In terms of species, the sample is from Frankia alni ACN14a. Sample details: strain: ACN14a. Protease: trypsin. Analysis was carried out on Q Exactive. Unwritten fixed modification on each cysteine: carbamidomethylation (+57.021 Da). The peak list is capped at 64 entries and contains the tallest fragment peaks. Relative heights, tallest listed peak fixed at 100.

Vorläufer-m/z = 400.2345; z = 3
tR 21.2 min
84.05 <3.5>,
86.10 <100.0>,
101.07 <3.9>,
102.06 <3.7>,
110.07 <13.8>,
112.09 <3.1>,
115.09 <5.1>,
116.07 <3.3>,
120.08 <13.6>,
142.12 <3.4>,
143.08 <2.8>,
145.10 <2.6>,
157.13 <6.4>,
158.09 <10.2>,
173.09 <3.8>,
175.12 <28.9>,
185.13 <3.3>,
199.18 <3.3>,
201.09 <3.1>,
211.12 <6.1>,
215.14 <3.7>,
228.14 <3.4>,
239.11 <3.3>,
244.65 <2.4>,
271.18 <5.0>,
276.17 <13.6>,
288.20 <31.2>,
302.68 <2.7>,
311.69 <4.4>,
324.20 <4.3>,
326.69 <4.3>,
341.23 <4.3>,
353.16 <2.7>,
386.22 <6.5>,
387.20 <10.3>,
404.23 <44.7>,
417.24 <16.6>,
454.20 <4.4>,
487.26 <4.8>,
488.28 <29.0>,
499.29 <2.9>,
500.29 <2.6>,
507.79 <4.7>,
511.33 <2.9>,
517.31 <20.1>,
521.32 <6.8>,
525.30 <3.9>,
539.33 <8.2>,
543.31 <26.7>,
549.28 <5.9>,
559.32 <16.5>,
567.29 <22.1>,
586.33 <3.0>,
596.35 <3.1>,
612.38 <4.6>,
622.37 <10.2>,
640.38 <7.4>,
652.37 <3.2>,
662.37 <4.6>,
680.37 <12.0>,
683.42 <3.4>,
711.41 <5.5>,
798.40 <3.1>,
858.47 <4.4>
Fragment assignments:
y1 175.12
y2 288.20
y3 417.24
y4 488.28
y4++ 244.65
y5 559.32
y8 858.47
y9++ 507.79
y10++ 543.31
b2 185.13
b3 341.23
b5 539.33
b6 640.38
b7 711.41
y1-NH3 158.09
y2-NH3 271.18
b3-NH3 324.20
b5-H2O 521.32
b6-H2O 622.37
b6-H2O++ 311.69
a2 157.13
a5 511.33
a6 612.38
a7 683.42
internal AA-CO 115.09
internal AA 143.08
internal TA-CO 145.10
internal TA 173.09
internal AE 201.09
internal AR 228.14
E-H2O immonium 84.05
L/I immonium 86.10
E immonium 102.06
R-NH3 immonium 112.09
Proposed sequence: LARPTTAAELR (high)
Modifications: none | Formula: C51H91N17O16 | Theoretical neutral mass: 1197.6830 Da | Mass error: -1.1 ppm | Bonds covered: 9 of 10 | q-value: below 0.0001 | Species: Frankia alni | Residues the ladder does not order: P4-T5